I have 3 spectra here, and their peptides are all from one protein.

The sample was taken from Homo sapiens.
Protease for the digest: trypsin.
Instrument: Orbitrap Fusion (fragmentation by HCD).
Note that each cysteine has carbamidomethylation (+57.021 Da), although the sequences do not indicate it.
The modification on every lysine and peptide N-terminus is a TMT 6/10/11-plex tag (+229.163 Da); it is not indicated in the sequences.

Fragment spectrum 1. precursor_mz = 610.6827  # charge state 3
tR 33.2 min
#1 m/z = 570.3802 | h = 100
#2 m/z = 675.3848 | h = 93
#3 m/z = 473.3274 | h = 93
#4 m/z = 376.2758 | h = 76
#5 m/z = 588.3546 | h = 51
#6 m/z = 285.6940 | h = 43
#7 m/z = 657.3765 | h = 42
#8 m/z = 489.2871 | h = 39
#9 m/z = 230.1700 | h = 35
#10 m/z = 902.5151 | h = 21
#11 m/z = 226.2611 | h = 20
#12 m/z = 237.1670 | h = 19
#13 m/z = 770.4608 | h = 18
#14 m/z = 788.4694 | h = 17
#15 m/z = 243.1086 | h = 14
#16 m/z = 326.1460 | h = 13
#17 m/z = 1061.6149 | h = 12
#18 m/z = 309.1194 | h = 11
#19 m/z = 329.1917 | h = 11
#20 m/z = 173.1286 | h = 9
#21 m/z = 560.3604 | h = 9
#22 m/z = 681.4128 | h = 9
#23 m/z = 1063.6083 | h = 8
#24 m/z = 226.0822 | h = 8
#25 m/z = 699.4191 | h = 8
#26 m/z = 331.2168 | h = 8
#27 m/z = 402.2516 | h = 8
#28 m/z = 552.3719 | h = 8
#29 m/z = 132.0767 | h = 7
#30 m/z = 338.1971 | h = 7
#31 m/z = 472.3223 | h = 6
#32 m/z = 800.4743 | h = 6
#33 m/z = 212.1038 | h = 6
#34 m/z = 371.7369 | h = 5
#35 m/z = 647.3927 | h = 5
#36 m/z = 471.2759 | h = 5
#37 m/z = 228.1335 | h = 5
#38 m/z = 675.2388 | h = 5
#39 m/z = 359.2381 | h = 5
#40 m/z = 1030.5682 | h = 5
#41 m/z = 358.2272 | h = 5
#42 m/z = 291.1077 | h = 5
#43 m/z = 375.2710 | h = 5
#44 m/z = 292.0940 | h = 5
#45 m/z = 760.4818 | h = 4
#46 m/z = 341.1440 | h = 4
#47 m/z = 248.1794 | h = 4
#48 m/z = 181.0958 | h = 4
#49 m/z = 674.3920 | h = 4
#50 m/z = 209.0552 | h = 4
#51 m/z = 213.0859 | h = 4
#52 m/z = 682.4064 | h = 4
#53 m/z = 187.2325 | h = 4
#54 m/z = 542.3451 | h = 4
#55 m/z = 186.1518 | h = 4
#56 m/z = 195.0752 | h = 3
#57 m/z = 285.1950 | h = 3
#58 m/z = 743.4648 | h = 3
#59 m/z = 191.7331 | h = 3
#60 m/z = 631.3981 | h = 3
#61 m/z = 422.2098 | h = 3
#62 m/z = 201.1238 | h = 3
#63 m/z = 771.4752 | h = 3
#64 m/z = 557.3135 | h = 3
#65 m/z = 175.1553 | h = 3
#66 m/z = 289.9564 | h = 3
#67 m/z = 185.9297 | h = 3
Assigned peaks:
m/z 376.2758: y1
m/z 473.3274: y2
m/z 237.1670: y2^2
m/z 570.3802: y3
m/z 285.6940: y3^2
m/z 699.4191: y4
m/z 800.4743: y5
m/z 331.2168: b1
m/z 402.2516: b2
m/z 489.2871: b3
m/z 588.3546: b4
m/z 675.3848: b5
m/z 788.4694: b6
m/z 902.5151: b7
m/z 1030.5682: b8
m/z 552.3719: y3-H2O
m/z 681.4128: y4-H2O
m/z 471.2759: b3-H2O
m/z 657.3765: b5-H2O
m/z 770.4608: b6-H2O
m/z 560.3604: a4
m/z 647.3927: a5
m/z 173.1286: internal-SI-CO
m/z 201.1238: internal-SI
m/z 228.1335: internal-IN
m/z 243.1086: internal-NQ
m/z 230.1700: tag ion
Likeliest peptide: TASVSINQTEPPK
Match confidence: 0.99
Other candidates: n/a

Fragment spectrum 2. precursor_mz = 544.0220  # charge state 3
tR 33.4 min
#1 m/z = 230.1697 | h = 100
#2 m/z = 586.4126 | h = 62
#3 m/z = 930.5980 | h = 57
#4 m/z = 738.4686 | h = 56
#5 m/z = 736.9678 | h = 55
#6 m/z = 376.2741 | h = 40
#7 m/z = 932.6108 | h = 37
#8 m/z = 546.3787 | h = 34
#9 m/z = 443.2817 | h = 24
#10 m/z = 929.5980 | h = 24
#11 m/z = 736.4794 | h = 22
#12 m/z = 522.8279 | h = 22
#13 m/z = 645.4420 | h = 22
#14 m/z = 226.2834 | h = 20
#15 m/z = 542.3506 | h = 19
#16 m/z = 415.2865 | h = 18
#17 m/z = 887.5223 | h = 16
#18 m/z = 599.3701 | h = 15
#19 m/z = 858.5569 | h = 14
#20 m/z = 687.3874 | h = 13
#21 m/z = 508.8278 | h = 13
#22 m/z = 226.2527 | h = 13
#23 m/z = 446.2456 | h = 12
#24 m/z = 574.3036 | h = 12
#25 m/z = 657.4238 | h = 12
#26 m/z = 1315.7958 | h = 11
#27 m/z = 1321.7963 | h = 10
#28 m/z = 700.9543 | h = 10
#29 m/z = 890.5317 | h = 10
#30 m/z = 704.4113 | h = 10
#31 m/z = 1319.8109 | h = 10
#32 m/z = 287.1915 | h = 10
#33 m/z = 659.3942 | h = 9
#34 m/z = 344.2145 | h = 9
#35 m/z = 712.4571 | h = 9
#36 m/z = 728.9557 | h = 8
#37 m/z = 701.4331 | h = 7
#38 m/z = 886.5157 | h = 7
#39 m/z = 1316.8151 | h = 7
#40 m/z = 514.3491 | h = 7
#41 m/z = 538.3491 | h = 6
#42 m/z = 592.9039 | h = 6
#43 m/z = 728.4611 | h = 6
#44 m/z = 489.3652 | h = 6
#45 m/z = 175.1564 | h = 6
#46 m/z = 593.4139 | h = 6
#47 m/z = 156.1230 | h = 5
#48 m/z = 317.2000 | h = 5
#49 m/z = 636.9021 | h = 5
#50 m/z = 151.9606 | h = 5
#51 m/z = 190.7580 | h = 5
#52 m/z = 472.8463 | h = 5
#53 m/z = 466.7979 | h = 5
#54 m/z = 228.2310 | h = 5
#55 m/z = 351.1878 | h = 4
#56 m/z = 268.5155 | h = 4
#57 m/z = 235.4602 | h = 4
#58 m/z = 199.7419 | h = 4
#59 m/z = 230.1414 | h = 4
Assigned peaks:
m/z 376.2741: y1
m/z 489.3652: y2
m/z 586.4126: y3
m/z 592.9039: y6^2
m/z 657.4238: y7^2
m/z 317.2000: b1
m/z 446.2456: b2
m/z 574.3036: b3
m/z 687.3874: b4
m/z 522.8279: b5^2
m/z 659.3942: a4
m/z 538.3491: p-NH3^3
m/z 230.1697: tag ion
Likeliest peptide: SEQLKPLK
Match confidence: 0.99
Other candidates: n/a

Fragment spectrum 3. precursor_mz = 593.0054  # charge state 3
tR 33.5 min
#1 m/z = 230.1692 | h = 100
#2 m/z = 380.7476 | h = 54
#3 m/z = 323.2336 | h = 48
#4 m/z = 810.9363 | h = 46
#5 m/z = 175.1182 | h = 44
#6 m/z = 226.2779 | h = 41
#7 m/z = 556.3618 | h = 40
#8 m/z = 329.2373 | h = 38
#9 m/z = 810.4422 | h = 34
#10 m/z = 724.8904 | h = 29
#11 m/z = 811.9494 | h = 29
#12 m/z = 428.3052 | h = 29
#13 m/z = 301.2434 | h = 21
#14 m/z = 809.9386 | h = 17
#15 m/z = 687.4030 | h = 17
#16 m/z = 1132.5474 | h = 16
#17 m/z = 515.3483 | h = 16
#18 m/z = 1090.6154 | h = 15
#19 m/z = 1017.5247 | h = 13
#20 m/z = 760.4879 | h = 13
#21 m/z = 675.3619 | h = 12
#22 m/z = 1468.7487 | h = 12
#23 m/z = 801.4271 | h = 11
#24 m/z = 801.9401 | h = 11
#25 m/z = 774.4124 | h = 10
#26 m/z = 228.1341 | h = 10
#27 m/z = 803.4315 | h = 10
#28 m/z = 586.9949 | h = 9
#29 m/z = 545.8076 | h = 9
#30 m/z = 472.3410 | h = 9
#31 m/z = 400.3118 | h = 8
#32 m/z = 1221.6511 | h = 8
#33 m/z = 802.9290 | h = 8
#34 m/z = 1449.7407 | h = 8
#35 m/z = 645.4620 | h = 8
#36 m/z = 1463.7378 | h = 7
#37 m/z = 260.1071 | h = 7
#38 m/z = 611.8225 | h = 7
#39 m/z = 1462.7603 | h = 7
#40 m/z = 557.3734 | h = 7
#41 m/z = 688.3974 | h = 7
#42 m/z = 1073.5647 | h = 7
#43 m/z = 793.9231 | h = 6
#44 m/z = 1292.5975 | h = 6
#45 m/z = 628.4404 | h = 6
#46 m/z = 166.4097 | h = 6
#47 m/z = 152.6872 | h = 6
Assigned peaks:
m/z 175.1182: y1
m/z 645.4620: y3
m/z 323.2336: y3^2
m/z 760.4879: y4
m/z 380.7476: y4^2
m/z 1090.6154: y7
m/z 545.8076: y7^2
m/z 1221.6511: y8
m/z 675.3619: y9^2
m/z 724.8904: y10^2
m/z 329.2373: b1
m/z 428.3052: b2
m/z 556.3618: b3
m/z 687.4030: b4
m/z 1017.5247: b7
m/z 1132.5474: b8
m/z 801.9401: b10^2
m/z 515.3483: y2-NH3
m/z 628.4404: y3-NH3
m/z 1073.5647: y7-NH3
m/z 301.2434: a1
m/z 400.3118: a2
m/z 586.9949: p-H2O^3
m/z 228.1341: internal-VQ
m/z 260.1071: internal-QM
m/z 230.1692: tag ion
Likeliest peptide: VVQMTNDDIKR
Match confidence: 0.99
Other candidates: n/a

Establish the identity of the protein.
Ephrin type-A receptor 2 (EPHA2, P29317).

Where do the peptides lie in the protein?
TASVSINQTEPPK (429-441), SEQLKPLK (579-586), VVQMTNDDIKR (936-946).

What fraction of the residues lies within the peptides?
32 of its 976 residues (3%).